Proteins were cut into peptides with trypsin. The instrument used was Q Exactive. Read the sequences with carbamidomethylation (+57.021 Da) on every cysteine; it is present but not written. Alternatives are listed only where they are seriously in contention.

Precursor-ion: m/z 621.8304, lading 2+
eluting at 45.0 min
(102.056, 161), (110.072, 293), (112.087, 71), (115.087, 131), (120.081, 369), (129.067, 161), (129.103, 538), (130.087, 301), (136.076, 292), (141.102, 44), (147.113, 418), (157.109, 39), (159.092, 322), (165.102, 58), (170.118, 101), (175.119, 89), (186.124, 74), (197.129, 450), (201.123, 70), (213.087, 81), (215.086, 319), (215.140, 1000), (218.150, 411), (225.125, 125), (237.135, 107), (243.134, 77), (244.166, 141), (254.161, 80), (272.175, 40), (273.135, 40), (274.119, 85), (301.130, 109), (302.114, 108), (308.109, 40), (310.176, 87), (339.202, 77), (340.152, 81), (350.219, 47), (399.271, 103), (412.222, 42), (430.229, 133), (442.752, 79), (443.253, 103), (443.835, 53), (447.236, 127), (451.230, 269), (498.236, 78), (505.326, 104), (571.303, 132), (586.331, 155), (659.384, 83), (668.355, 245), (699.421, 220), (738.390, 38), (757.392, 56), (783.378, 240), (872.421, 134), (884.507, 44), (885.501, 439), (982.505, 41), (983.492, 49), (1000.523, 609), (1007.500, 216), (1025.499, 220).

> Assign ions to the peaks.
a2 215.140 | y8 1000.523 | y1-H2O 129.103 | y7 885.501 | y1 147.113 | y2 218.150 | immonium W 159.092 | y1-NH3 130.087 | y6 699.421 | b8 1025.499 | b8-H2O 1007.500 | a1 102.056 | y5 586.331 | y4 430.229 | int(DWLR) 571.303 | b7-NH3++ 447.236 | b2-H2O 225.125 | int(DW) 302.114 | y7++ 443.253 | int(DW-CO) 274.119 | int(PD) 213.087 | b3-H2O 340.152 | int(RP) 254.161 | b2 243.134 | immonium R-NH3 112.087 | y2-NH3 201.123 | y8-NH3 983.492 | y4-H2O 412.222 | y8-H2O 982.505

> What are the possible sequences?
EIDWLRPDAK
Probability: 0.99

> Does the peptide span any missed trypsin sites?
Missed cleavages: none.